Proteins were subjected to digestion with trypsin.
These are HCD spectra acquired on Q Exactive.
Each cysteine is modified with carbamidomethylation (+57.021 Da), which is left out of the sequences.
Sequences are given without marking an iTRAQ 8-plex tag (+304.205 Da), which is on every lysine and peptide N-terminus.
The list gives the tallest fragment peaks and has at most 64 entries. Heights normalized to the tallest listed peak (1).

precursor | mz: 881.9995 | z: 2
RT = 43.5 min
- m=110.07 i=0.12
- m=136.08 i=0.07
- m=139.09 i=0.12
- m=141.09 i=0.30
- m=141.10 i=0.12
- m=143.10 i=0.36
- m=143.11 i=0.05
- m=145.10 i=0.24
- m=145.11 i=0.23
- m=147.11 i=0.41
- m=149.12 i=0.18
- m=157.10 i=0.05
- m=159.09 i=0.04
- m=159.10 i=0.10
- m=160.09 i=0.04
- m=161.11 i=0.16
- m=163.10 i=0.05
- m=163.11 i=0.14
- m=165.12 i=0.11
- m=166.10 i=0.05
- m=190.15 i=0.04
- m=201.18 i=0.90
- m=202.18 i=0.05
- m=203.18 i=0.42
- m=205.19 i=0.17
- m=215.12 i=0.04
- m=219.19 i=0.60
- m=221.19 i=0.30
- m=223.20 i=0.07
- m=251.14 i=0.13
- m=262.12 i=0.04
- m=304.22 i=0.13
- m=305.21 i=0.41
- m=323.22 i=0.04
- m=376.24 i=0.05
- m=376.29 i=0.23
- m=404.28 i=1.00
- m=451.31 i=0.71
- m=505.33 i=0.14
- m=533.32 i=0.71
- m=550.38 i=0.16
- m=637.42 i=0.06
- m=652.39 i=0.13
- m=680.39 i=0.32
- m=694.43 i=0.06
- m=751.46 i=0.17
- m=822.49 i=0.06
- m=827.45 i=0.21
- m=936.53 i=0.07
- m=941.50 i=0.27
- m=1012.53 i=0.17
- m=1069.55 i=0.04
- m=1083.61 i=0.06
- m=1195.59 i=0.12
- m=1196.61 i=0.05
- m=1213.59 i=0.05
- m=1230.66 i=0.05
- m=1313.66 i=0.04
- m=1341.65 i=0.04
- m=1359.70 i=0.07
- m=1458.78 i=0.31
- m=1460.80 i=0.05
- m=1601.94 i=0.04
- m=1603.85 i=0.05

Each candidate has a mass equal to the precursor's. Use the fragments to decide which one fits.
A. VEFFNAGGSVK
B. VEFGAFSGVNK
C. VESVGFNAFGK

A, i.e. VEFFNAGGSVK. Matched b and y ion counts: 18 for A, 7 for B and 5 for C.

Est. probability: 99%
Explained peaks: tag ion at 305.21, a1 at 376.29, b1 at 404.28, y1 at 451.31, a2 at 505.33, b2 at 533.32, y2 at 550.38, y3 at 637.42, a3 at 652.39, b3 at 680.39, y4 at 694.43, y5 at 751.46, y6 at 822.49, b4 at 827.45, y7 at 936.53, b5 at 941.50, b6 at 1012.53, b7 at 1069.55, y8 at 1083.61, b9-H2O at 1195.59, b9 at 1213.59, y9 at 1230.66, y10 at 1359.70